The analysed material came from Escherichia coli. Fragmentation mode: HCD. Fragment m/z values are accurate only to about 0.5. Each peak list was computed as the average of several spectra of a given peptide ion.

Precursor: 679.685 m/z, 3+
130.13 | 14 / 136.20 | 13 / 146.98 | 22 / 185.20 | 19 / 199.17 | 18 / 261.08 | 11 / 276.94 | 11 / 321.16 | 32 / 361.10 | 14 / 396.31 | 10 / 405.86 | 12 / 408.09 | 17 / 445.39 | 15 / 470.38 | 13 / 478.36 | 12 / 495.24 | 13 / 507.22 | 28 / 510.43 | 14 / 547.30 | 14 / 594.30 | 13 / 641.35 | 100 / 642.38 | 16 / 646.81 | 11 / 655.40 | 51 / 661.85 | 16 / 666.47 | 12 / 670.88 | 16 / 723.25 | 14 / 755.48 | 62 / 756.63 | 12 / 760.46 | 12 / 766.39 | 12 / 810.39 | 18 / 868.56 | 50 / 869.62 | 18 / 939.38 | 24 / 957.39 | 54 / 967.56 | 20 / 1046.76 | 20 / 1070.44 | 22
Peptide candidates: {"MEM[Oxidation]VSFSELVLNPVAQVK": 0.75, "M[Oxidation]EMVSFSELVLNPVAQVK": 0.25}
Source protein: Cytochrome bd-I ubiquinol oxidase subunit 1 (cydA, P0ABJ9)
Assigned peaks for the leading candidate:
ion	m/z
y6	641.35
y7	755.48
b8	957.39
y8	868.56
y6 2+	321.16
b4	507.22
b8-H2O	939.38
y1	146.98
b9	1070.44
y9	967.56
y8 13C	869.62
b7-H2O	810.39
b3	408.09
y6 13C	642.38
y4	445.39
b6-H2O	723.25
y1-NH3	130.13
b5	594.30
y14 2+	766.39
y7 13C	756.63
b2	261.08